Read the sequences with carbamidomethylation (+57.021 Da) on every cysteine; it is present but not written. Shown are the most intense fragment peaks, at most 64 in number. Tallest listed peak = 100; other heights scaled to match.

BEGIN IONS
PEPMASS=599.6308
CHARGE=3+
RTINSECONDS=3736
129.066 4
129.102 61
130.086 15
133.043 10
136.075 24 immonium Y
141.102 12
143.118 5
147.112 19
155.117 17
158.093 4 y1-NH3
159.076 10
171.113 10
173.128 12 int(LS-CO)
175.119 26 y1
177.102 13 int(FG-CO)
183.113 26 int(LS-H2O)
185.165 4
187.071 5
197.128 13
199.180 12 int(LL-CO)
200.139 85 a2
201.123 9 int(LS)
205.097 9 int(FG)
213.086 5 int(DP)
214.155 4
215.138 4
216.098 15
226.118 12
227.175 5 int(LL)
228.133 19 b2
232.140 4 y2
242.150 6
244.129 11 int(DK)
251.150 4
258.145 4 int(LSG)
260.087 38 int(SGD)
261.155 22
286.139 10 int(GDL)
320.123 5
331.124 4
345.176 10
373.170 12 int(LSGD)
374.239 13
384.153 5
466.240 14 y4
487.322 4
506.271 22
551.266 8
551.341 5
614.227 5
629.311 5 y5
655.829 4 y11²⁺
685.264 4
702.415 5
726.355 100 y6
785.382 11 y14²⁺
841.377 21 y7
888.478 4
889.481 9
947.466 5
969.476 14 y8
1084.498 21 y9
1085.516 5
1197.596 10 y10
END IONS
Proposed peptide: NLSGDLLDKDPYSFGR
Posterior probability: 0.99
Monoisotopic mass: 1795.8741 Da
Mass error: -1.9 ppm
Bond coverage: 11 of 15
Source protein: Mechanosensitive cation channel TMEM63A (TMEM63A, O94886)
Position in protein: 165-180
Protein's organism: Homo sapiens
Observed mass: 1795.871 Da
Residues the ladder does not order: N1-L2, S3-D5, S13-F14

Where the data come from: Sample species: Homo sapiens. Conditions of this sample: clinical group: rheumatoid arthritis; material: CD56+ NK cells; treatment: tocilizumab; time: 4 months; method: LC-MS/MS Q Exactive. How were the ions fragmented? By HCD.